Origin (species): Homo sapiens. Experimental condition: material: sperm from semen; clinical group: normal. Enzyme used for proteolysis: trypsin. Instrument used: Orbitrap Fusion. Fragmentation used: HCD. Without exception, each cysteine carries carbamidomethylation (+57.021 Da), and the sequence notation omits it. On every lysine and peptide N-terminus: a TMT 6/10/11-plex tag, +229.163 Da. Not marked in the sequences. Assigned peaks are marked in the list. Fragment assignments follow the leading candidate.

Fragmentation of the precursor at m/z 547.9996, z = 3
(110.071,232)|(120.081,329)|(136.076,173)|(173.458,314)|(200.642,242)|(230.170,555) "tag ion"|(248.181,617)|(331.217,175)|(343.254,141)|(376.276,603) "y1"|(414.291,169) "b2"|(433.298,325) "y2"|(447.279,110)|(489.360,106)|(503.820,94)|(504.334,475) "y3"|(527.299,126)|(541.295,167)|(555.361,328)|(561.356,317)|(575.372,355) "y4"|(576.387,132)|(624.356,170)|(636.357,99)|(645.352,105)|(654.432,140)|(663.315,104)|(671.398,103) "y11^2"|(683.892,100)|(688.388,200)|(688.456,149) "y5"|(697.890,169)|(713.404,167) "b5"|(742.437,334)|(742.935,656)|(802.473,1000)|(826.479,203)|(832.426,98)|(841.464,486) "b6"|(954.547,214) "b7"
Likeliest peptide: ALPSDQIIAAGK
Reliability: fairly high
Could also be: n/a
Mods: only the fixed ones; Formula: C68[13C]8H130N16[15N]2O21; Error: -5.9 ppm; Intensity explained: 34%; Bond coverage: 9 of 11; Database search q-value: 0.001; From protein: Fibrous sheath-interacting protein 2 (FSIP2, Q5CZC0); Protein's organism: Homo sapiens; Precursor neutral mass: 1640.977 Da